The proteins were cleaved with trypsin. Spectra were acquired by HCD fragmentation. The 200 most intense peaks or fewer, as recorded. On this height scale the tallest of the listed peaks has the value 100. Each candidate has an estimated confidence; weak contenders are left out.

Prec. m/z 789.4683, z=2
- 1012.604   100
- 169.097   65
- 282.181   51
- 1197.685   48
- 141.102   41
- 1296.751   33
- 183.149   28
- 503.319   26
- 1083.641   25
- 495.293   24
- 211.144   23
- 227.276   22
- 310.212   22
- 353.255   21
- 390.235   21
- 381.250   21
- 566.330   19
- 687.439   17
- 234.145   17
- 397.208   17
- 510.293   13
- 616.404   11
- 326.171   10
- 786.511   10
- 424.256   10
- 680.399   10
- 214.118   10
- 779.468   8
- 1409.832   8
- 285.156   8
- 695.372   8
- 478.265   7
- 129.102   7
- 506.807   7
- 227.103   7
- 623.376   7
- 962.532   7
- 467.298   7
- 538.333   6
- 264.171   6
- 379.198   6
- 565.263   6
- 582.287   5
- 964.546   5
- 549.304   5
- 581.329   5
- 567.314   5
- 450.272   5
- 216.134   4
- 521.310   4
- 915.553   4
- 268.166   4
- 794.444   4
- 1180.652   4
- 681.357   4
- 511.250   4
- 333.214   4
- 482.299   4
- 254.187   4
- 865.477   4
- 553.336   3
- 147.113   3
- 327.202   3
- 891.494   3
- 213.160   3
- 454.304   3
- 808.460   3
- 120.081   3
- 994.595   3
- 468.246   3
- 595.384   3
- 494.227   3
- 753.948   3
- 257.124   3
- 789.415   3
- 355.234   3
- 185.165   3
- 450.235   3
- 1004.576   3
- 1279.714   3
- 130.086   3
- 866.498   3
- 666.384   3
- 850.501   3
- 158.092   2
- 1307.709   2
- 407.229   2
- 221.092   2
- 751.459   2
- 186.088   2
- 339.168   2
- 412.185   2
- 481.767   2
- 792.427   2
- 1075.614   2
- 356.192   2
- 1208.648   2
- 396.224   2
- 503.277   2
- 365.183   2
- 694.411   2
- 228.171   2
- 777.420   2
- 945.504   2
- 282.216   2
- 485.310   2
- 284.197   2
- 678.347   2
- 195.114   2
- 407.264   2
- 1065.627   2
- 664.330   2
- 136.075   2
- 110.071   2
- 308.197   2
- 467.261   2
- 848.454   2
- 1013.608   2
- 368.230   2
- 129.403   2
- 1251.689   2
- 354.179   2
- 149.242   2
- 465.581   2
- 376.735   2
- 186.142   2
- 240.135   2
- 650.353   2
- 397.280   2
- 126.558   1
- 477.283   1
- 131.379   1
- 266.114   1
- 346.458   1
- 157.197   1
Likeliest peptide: APIVNAPEVAILGVSK (99%)
Monoisotopic mass: 1576.9188 Da
Share of listed intensity explained: 79%
Backbone bonds with an ion: 15 of 15
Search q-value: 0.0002
Precursor neutral mass: 1576.922 Da
Order not shown by the fragments: none
Ion assignments:
  129.102 y1-H2O
  130.086 y1-NH3
  141.102 a2
  147.113 y1
  158.092 internal-NA-CO
  169.097 b2
  183.149 internal-PI-CO
  185.165 internal-IV-CO
  186.088 internal-NA
  211.144 internal-PI
  213.160 internal-IV
  214.118 internal-VN
  216.134 y2-H2O
  227.103 internal-PE
  234.145 y2
  254.187 a3
  264.171 b3-H2O
  282.181 b3
  284.197 internal-VAI
  285.156 internal-VNA
  310.212 internal-PIV
  326.171 internal-PEV
  327.202 internal-IVN
  333.214 y3
  353.255 a4
  355.234 internal-AILG
  381.250 b4
  390.235 y4
  397.208 internal-APEV
  397.280 internal-VAIL
  412.185 internal-NAPE
  424.256 internal-PIVN
  467.298 a5
  477.283 b5-H2O
  478.265 b5-NH3
  485.310 y5-H2O
  495.293 b5
  503.319 y5
  506.807 y10 2+
  510.293 internal-PEVAI
  538.333 a6
  549.304 b6-NH3
  566.330 b6
  616.404 y6
  623.376 internal-PEVAIL
  687.439 y7
  753.948 y15 2+
  786.511 y8
  792.427 b8
  891.494 b9
  915.553 y9
  945.504 b10-NH3
  962.532 b10
  994.595 y10-H2O
  1012.604 y10
  1013.608 y10 isotope
  1065.627 y11-H2O
  1075.614 b11
  1083.641 y11
  1180.652 y12-NH3
  1197.685 y12
  1296.751 y13
  1409.832 y14